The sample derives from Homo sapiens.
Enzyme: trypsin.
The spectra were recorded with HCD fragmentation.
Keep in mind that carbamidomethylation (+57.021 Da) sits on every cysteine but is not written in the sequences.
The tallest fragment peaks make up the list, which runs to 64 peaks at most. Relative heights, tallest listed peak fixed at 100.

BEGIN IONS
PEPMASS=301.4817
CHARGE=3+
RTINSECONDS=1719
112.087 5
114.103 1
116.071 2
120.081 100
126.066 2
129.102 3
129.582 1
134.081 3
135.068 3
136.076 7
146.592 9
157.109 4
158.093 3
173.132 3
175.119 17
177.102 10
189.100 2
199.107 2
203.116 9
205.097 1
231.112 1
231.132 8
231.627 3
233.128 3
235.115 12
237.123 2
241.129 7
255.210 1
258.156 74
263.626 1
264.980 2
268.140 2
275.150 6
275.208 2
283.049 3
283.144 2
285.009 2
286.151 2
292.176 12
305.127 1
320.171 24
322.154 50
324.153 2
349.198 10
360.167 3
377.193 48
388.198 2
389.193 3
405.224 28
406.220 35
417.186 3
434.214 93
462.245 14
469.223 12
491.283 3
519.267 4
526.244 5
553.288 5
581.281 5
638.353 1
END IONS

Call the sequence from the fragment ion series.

Precursor record: m/z 301.4817 | charge 3+ | neutral mass 901.423 Da.

y series, C-terminal residue first, counted from water plus a proton (19.018):
y1 175.119: +156.101 = R
y2 322.154: +147.035 = M(+15.99)
y3 469.223: +147.069 = F
y4 526.244: +57.021 = G
Gap from the last y ion to MH+: 376.19 = a gap (residues unknown)

Stepping through the b ions from the N-terminus, beginning from a proton (1.007):
b2 320.171: +319.164 = a mass that would fit R + Y
b3 377.193: +57.022 = G
b4 434.214: +57.021 = G
b5 581.281: +147.067 = F
From the final b ion to the whole peptide (MH+ minus water): 303.14 = a mass that would fit M(+15.99) + R

Reading, N- to C-terminus: <319.164>GGFM[+15.9949]R (unresolved stretches are given as masses).

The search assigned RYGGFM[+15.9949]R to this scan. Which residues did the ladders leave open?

- RY: calculated 319.164, observed 319.164
Peptide mass: 901.423 Da (calculated).

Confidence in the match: 98%
Fragment assignments: 112.087: immonium R-NH3 | 120.081: immonium F | 136.076: immonium Y | 157.109: y1-H2O | 158.093: y1-NH3 | 175.119: y1 | 177.102: GF-CO internal | 189.100: b3++ | 203.116: y3-CH4SO++ | 205.097: GF internal | 231.627: y4-CH4SO++ | 235.115: y3++ | 258.156: y2-CH4SO | 263.626: y4++ | 292.176: a2 | 305.127: y2-NH3 | 320.171: b2 | 322.154: y2 | 349.198: a3 | 360.167: b3-NH3 | 377.193: b3 | 405.224: y3-CH4SO | 406.220: a4 | 417.186: b4-NH3 | 434.214: b4 | 462.245: y4-CH4SO | 469.223: y3 | 519.267: y5-CH4SO | 526.244: y4 | 553.288: a5 | 581.281: b5